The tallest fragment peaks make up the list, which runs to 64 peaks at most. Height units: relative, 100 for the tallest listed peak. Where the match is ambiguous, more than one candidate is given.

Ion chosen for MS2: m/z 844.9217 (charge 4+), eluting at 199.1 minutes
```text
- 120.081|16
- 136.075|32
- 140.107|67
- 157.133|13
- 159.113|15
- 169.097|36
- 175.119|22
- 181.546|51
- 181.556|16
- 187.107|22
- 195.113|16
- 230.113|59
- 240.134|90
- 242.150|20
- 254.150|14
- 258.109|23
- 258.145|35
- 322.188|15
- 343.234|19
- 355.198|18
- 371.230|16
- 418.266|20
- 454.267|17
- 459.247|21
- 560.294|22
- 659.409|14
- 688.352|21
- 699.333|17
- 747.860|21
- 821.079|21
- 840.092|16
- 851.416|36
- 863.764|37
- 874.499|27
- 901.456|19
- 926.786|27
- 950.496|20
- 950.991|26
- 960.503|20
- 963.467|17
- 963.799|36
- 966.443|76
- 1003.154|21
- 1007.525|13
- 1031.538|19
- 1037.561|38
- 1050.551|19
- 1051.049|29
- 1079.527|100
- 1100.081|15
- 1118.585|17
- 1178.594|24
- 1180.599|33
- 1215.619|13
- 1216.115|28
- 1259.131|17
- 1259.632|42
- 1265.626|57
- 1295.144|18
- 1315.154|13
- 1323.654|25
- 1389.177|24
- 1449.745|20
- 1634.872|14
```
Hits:
- VSALTQMESAC[+57.0215]VSIHEALK[+56.0262]SVIDYQTHFR | 90%
Modifications: carbamidomethylation on C11 and propionylation on K19 | Chemical formula: C147H234N40O47S2 | Explained intensity: 59% | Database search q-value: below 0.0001 | Precursor neutral mass: 3375.658 Da
Interpreted peaks: 120.08: immonium F, 136.08: immonium Y, 159.11: a2, 169.10: b2-18, 175.12: y1, 187.11: b2, 230.11: int(TQ), 240.13: b3-18, 258.15: b3, 322.19: y2, 343.23: a4, 371.23: b4, 454.27: b5-18, 459.25: y3, 560.29: y4, 688.35: y5, 851.42: y6, 950.50: y15^2, 950.99: y15^2 M+1, 966.44: y7, 1050.55: y17^2, 1051.05: y17^2 M+1, 1079.53: y8, 1100.08: y18^2, 1178.59: y9, 1215.62: y20^2, 1216.12: y20^2 M+1, 1259.13: y21^2, 1259.63: y21^2 M+1, 1265.63: y10, 1323.65: y22^2, 1389.18: y23^2, 1449.75: y11

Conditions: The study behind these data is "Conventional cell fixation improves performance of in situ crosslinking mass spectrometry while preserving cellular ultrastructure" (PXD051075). Organisms in this study: Escherichia coli and Homo sapiens. Sample conditions: strain: A549; material: cells; treatment: 4% formaldehyde fixation; dose: 1 mM labeling reagent; time: 30 min labeling; medium: Ham's F-12K with 10% FBS. The digestion used trypsin. Precursors were fragmented using HCD; instrument: Orbitrap Eclipse.